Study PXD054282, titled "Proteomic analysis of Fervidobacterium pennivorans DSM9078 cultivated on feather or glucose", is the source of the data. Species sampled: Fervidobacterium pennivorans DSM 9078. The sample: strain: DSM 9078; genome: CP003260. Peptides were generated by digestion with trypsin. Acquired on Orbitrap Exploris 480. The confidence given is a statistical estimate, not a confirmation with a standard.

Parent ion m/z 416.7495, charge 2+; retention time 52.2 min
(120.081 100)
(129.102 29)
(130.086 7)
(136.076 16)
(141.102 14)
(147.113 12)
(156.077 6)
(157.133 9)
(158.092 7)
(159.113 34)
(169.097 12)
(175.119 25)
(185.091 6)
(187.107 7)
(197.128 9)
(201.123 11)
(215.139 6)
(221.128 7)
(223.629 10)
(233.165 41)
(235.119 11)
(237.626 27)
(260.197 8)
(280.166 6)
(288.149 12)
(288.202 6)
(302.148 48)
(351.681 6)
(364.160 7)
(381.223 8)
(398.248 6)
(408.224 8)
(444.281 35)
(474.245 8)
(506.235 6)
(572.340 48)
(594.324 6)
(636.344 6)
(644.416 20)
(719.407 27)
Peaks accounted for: 147.113 [y(1) +K] | 260.197 [y(2) +I] | 444.281 [y(4) +PS] | 572.340 [y(6) +GA] | 719.407 [y(7) +F] | 129.102 [y(1)-18] | 130.086 [y(1)-17] | 233.165 [a(2)] | 141.102 [int AP-28] | 169.097 [int AP] | 185.091 [int PS] | 201.123 [int SI] | 120.081 [imm F]
Possible identities:
  LFGAPSIK: 99%
Mods: none
Precursor mass error: -1.2 ppm
Intensity explained: 52%
Cleavages seen: 5 of 7
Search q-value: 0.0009
Source protein: Dipeptide epimerase (Ferpe_2005, H9UEW0)
Taxon: Fervidobacterium pennivorans
Residues whose order the peaks leave open: G3-A4, P5-S6